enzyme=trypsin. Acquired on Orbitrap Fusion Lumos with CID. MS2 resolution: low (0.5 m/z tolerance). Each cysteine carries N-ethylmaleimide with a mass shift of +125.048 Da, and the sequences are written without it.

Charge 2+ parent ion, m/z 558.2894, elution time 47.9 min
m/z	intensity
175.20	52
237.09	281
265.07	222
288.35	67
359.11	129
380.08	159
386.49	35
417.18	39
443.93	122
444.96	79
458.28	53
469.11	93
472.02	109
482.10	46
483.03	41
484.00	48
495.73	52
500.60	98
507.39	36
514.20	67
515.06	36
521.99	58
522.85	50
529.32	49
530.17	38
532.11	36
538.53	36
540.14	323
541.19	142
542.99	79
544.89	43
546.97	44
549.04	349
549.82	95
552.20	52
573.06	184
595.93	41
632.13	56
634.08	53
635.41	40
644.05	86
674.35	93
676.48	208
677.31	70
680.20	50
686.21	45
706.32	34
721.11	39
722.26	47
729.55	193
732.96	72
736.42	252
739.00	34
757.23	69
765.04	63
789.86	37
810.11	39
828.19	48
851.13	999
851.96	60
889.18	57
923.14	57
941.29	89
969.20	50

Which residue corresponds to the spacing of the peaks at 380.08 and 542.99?
Observed 162.91, residue mass 163.06, matched to tyrosine (Y).

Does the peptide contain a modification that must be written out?
None.

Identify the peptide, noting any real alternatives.
TYDYTLAIR
Probability: 0.99

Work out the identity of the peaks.
237.09 a2 | 265.07 b2 | 359.11 y3 | 380.08 b3 | 472.02 y4 | 542.99 b4 | 549.04 precursor-H2O++ | 573.06 y5 | 644.05 b5 | 736.42 y6 | 757.23 b6 | 828.19 b7 | 851.13 y7 | 851.96 y7 isotope | 941.29 b8

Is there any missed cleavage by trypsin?
None.

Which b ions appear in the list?
b2, b3, b4, b5, b6, b7 and b8.